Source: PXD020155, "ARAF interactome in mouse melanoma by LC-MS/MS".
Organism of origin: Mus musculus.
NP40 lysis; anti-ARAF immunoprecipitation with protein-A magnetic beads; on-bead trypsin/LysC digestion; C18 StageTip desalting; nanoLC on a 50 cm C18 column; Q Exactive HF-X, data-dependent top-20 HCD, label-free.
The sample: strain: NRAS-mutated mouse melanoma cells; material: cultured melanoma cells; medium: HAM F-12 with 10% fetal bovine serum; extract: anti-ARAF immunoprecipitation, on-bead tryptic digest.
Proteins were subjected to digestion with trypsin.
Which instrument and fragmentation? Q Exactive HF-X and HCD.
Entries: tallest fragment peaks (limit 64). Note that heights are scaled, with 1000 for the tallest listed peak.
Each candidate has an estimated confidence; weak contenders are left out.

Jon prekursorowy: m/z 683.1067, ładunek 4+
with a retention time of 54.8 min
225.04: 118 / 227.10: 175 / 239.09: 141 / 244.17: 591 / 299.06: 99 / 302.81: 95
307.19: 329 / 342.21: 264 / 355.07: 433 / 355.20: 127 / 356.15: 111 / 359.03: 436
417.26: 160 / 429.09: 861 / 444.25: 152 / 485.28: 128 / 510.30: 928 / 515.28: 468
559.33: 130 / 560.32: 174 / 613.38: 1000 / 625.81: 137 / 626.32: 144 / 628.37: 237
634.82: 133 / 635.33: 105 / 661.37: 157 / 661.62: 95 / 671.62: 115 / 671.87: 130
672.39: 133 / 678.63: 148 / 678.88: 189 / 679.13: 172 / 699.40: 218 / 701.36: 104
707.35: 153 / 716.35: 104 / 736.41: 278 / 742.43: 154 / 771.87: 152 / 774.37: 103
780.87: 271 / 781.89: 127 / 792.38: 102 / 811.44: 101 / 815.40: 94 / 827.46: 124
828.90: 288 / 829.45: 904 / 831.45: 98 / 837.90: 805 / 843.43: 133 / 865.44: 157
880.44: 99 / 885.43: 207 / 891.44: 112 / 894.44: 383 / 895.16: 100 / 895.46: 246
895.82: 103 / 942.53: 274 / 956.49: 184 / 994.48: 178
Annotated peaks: 417.26 = y4; 613.38 = y6; 307.19 = y6++; 742.43 = y7; 829.45 = y8; 942.53 = y9; 792.38 = b7; 891.44 = b8; 634.82 = b11++; 716.35 = b12++; 780.87 = b13++; 837.90 = b14++; 894.44 = b15++; 994.48 = b17++; 811.44 = y8-H2O; 774.37 = b7-H2O; 625.81 = b11-H2O++; 707.35 = b12-H2O++; 771.87 = b13-H2O++; 828.90 = b14-H2O++; 885.43 = b15-H2O++
Best match: EQGPSRHVYLTYENLLSEPVGGRK
Estimated probability: 90%
Runners-up: none
Mods: none
Share of listed intensity explained: 40%
Bonds covered: 11 of 23
Protein match: Mediator of RNA polymerase II transcription subunit 14 (Med14, A2ABV5)
Location: 744-767